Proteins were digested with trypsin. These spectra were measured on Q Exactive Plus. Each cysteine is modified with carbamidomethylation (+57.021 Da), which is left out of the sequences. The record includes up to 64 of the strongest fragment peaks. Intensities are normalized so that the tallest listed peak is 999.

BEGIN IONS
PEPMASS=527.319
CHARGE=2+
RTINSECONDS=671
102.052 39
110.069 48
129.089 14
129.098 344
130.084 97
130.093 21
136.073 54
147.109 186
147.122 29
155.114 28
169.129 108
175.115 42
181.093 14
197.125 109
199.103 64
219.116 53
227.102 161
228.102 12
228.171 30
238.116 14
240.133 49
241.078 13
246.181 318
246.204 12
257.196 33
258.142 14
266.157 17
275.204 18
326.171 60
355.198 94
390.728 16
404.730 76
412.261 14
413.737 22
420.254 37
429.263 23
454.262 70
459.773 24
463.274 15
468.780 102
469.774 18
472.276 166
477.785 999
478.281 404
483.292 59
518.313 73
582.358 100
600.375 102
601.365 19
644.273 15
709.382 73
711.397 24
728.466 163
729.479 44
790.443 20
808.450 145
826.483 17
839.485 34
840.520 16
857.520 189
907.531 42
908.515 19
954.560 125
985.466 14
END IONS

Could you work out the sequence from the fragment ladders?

The neutral mass calculated from the precursor m/z 527.319 and charge 2+ is 1052.623 Da.

y ions: C-terminus first, starting mass water plus a proton (19.018):
y2 246.181: +227.163 = tentatively K + V, order unknown
y4 472.276: +226.095 = tentatively E + P, order unknown
y5 600.375: +128.099 = K
y6 728.466: +128.091 = K
y7 857.520: +129.054 = E
y8 954.560: +97.040 = P
Gap between the last y ion and the whole peptide (MH+): 99.07 = V

b series from the N-terminal end, starting value H+ (1.007):
b2 197.125: +196.118 = tentatively P + V, order unknown
b3 326.171: +129.046 = E
b4 454.262: +128.091 = K
b5 582.358: +128.096 = K
b7 808.450: +226.092 = tentatively E + P, order unknown
b8 907.531: +99.081 = V
Difference between MH+ less water and the last b ion: 128.09 = K

From these steps alone: VPEKK(226.092 Da)VK.

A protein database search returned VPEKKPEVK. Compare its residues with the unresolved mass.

- PE: calculated 226.095, observed 226.092
Peptide mass: 1052.623 Da (calculated).

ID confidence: 0.99
Fragment annotation: [(197.125, "b2"), (227.102, "int(PE)"), (228.171, "y2-H2O"), (240.133, "int(EK-H2O)"), (246.181, "y2"), (257.196, "int(KK)"), (258.142, "int(EK)"), (326.171, "b3"), (355.198, "int(PEK)"), (404.730, "b7^2"), (420.254, "y7-H2O^2"), (429.263, "y7^2"), (454.262, "b4"), (468.780, "y8-H2O^2"), (472.276, "y4"), (477.785, "y8^2"), (483.292, "int(PEKK)"), (518.313, "precursor-H2O^2"), (582.358, "b5"), (600.375, "y5"), (728.466, "y6"), (790.443, "b7-H2O"), (808.450, "b7"), (839.485, "y7-H2O"), (857.520, "y7"), (907.531, "b8"), (954.560, "y8")]